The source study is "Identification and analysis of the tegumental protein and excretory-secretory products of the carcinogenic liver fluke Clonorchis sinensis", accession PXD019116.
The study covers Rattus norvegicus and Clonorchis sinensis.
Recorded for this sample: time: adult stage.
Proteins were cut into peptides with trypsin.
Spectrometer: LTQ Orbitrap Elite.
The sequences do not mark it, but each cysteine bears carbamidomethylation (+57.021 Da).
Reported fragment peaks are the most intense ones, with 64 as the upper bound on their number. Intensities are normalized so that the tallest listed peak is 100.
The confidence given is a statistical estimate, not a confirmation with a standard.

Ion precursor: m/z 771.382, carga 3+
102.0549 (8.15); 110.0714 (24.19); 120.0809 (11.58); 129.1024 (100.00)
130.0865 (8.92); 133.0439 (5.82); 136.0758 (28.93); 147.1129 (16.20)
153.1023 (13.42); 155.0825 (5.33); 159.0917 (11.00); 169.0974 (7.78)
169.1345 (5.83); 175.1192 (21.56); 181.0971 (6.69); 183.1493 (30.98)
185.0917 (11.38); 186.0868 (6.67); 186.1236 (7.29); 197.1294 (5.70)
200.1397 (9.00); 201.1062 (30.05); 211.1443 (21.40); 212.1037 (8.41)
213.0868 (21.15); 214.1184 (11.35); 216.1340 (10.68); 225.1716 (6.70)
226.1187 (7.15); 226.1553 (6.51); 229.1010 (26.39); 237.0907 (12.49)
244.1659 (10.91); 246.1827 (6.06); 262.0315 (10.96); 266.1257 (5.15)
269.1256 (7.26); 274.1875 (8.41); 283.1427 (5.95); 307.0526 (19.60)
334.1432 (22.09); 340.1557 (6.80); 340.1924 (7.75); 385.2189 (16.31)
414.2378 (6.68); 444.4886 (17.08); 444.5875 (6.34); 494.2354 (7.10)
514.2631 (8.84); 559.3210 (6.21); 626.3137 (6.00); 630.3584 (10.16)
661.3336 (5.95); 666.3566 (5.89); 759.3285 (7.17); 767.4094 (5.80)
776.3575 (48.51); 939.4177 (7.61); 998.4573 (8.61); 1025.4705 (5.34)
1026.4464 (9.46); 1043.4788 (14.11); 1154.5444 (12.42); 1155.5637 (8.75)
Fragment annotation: y2+ (237.0907) | y3+ (334.1432) | b3+ (385.2189) | b4+ (514.2631) | b5+ (661.3336) | b6+ (776.3575) | b7+ (939.4177) | b8+ (1026.4464) | b9+ (1154.5444) | b10++ (626.3137) | b6-NH3+ (759.3285) | a8+ (998.4573) | imm E (102.0549) | imm F (120.0809) | imm Y (136.0758)
Best hit: RIDEFDYSKPLEGQTAKPMS
Match confidence: 0.99
Other possibilities: n/a
Molecular formula: C101H158N26O34S
Bonds covered: 10 of 19
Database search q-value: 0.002
From protein: Succinate dehydrogenase flavoprotein subunit 1 SDH1 (CSKR_112810, A0A8T1MTS0)
Position in protein: 587-606
Observed mass: 2311.124 Da
Termini: one end was not made by the enzyme
Order taken from the database: R1-D3, L11-K17, M19-S20